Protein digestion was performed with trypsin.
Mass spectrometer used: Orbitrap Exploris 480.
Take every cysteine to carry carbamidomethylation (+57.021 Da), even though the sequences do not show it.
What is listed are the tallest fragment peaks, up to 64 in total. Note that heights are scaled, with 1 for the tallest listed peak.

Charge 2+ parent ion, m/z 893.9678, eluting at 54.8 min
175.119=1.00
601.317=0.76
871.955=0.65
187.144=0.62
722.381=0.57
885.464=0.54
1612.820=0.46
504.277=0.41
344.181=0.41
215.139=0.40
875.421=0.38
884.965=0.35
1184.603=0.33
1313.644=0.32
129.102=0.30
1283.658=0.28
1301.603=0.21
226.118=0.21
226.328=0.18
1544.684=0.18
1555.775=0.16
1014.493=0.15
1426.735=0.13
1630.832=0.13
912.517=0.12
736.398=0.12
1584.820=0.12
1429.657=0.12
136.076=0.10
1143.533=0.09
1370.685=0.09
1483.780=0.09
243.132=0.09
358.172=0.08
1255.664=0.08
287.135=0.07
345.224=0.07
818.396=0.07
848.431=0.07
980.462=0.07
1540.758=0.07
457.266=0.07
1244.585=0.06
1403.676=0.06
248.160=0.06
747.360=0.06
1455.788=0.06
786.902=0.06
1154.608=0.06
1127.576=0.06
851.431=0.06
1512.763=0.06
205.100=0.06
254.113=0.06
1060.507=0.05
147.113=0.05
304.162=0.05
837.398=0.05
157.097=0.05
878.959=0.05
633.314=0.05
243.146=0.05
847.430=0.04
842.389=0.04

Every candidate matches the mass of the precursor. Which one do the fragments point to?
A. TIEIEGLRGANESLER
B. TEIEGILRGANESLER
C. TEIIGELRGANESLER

Answer: A
How many b and y ions match? 19 for A, 15 for B and 16 for C.

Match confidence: very strong
Fragment assignments: 175.119 = y1; 304.162 = y2; 504.277 = y4; 633.314 = y5; 747.360 = y6; 818.396 = y7; 875.421 = y8; 601.317 = y11++; 722.381 = y13++; 786.902 = y14++; 215.139 = b2; 344.181 = b3; 457.266 = b4; 912.517 = b8; 1154.608 = b11; 1283.658 = b12; 1370.685 = b13; 1483.780 = b14; 1612.820 = b15; 287.135 = y2-NH3; 1014.493 = y9-NH3; 1127.576 = y10-NH3; 1184.603 = y11-NH3; 1313.644 = y12-NH3; 1426.735 = y13-NH3; 1555.775 = y14-NH3; 187.144 = a2; 1255.664 = a12; 1455.788 = a14; 1584.820 = a15; 884.965 = prec-H2O++; 243.132 = internal IE; 885.464 = prec-H2O++ M+1